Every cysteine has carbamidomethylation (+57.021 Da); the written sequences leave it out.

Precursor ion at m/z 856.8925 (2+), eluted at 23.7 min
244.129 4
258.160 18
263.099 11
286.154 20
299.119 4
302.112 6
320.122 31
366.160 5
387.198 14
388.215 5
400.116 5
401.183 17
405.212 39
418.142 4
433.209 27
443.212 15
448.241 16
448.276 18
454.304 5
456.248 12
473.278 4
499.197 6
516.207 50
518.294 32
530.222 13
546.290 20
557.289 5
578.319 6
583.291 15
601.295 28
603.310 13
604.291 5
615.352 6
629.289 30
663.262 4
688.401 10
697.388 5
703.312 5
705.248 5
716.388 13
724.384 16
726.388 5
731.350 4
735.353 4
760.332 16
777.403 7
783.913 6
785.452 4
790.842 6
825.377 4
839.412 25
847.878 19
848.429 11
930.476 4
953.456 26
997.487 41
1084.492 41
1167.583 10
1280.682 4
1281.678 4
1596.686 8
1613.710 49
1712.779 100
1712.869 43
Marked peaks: 1712.78: p; 516.21: b4; 1613.71: y13; 1084.49: y9; 629.29: b5; 601.30: a5; 953.46: y8; 839.41: y7; 286.15: b2; 847.88: p-H2O^2; 448.28: y4; 258.16: a2; 401.18: b3; 724.38: y6; 760.33: b6; 530.22: WDDI internal; 1596.69: y13-NH3
Peptide matches:
#1 VWDDIMNDFESTIK: high, 99%
Chemical formula: C76H113N17O26S
Theoretical neutral mass: 1711.7763 Da
Matched intensity: 49%
Cleavages seen: 9 of 13
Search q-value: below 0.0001
Protein match: Protein SEY1 (SEY1, Q99287)
Location: 491-504
Species: Saccharomyces cerevisiae
Precursor neutral mass: 1711.770 Da
Order not fixed by the main ion series: F9-E10, S11-K14

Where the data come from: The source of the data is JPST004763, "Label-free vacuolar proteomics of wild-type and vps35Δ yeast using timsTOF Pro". Organism(s): Saccharomyces cerevisiae. The protease used was trypsin. Tandem mass spectra were obtained on timsTOF Pro.